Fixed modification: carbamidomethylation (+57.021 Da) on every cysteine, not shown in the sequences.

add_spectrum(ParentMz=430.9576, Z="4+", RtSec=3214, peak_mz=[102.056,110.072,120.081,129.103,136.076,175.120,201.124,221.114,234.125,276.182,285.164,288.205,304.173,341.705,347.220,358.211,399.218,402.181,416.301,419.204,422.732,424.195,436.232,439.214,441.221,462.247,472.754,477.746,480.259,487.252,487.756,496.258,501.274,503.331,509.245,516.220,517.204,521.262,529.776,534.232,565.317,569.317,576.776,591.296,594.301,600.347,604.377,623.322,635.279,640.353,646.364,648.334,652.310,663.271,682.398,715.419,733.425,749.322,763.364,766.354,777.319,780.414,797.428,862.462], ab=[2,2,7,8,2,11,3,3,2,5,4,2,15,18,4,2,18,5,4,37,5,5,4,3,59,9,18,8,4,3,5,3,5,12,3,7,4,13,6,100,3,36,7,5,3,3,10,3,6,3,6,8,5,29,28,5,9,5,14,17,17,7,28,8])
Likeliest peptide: RFDDENFDLKHER
Confidence: very high
Modified residues: none
Elemental formula: C74H109N23O25
Theoretical neutral mass: 1719.7965 Da
Bond coverage: 9 of 12
Taxon: Toxoplasma gondii
Measured neutral mass: 1719.801 Da
Stretches of unproven order: R1-D3, H11-E12
Ion assignments: y1 175.12 | y3 441.22 | y3^2 221.11 | y4 569.32 | y4^2 285.16 | y5 682.40 | y5^2 341.71 | y6 797.43 | y6^2 399.22 | y7^2 472.75 | y8^2 529.78 | y9^2 594.30 | b3 419.20 | b4 534.23 | b5 663.27 | b6 777.32 | y3-NH3 424.20 | y8-NH3^2 521.26 | b3-NH3 402.18 | b4-H2O 516.22 | b4-NH3 517.20 | a2 276.18 | a5 635.28 | a6 749.32 | immonium E 102.06 | immonium H 110.07 | immonium F 120.08
Apparently also in the isolation window: NWEEETSLKR/3 at m/z 431.22, with y3 416.30 | y4 503.33 | y5 604.38 | y6 733.43 | y7 862.46

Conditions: Species listed for the study: Homo sapiens and Toxoplasma gondii RH. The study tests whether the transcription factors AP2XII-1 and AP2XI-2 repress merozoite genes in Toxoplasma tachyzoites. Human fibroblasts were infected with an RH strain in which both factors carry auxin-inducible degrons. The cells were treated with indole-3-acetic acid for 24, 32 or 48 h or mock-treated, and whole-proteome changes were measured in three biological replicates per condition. Sample details: strain: RH AP2XII-1 mAID / AP2XI-2 mAID; material: infected human foreskin fibroblast cells; genotype: AP2XII-1 and AP2XI-2 conditional double knockdown (auxin-inducible degron); treatment: indole-3-acetic acid (AP2 depletion); time: 48 h; medium: DMEM with 10% fetal bovine serum. The sample was digested using trypsin. Acquisition instrument: Q Exactive HF.